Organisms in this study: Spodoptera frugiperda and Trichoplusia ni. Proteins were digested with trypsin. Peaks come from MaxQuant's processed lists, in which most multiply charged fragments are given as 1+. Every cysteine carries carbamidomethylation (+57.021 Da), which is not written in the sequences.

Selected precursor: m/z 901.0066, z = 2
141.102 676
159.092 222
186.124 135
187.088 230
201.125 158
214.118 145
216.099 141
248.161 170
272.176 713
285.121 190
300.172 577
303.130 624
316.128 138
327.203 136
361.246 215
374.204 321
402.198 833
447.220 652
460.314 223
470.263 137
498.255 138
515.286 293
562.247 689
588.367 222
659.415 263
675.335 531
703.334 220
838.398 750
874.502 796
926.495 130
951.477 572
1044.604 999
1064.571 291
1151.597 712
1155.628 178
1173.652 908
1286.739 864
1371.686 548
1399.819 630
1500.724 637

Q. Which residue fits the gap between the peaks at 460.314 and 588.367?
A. The separation is 128.053, consistent with glutamine (Q) at residue mass 128.059.

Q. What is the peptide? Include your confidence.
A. STNVLLEGISQAQVLTK
Probability: 99%

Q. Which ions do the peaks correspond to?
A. 186.124 is int. NV-CO, 201.125 is int. IS, 214.118 is int. NV, 216.099 is int. TN, 248.161 is y2, 285.121 is b3-H2O, 303.130 is b3, 327.203 is int. NVL, 361.246 is y3, 374.204 is a4, 402.198 is b4, 460.314 is y4, 498.255 is b5-NH3, 515.286 is b5, 588.367 is y5, 659.415 is y6, 874.502 is y8, 1044.604 is y10, 1155.628 is y11-H2O, 1173.652 is y11, 1286.739 is y12, 1399.819 is y13